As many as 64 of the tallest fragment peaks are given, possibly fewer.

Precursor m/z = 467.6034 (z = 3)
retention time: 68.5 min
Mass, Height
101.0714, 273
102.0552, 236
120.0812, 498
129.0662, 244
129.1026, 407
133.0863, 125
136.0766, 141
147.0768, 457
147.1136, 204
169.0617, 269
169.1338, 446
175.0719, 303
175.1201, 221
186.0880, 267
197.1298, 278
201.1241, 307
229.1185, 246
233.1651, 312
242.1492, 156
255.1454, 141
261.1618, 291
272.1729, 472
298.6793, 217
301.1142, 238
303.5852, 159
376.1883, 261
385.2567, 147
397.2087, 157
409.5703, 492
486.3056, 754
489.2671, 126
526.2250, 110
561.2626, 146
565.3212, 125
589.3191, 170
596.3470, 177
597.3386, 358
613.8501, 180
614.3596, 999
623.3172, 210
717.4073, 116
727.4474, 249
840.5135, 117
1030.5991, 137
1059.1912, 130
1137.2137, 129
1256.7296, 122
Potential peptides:
1. GQDIFIIQTIPR (prob. 99%)
Modified residues: none; Formula: C64H105N17O18; Theoretical neutral mass: 1399.7823 Da; Precursor error: +4.3 ppm; Share of listed intensity explained: 57%; Backbone bonds with an ion: 9 of 11; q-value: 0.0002; Source protein: Phosphoribosyl pyrophosphate synthase-associated protein 1 (PRPSAP1, Q08DW2); Taxon: Bos taurus
Peak identities: 101.07 immonium Q, 120.08 immonium F, 169.06 b2-NH3, 175.12 y1, 186.09 b2, 201.12 internal DI-CO, 229.12 internal DI, 233.17 internal IF-CO, 242.15 internal IQ, 255.15 y2-NH3, 261.16 internal IF, 272.17 y2, 298.68 y5-H2O 2+, 301.11 b3, 376.19 internal DIF, 385.26 y3, 486.31 y4, 561.26 b5, 596.35 y5-H2O, 597.34 y5-NH3, 614.36 y5, 727.45 y6

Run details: The sample was obtained from Bos taurus. Sample details: strain: German Holstein; material: kidney cortex and medulla; medium: total mixed ration, 15% crude protein. The digesting enzyme was trypsin. The measurements were made on Q Exactive HF.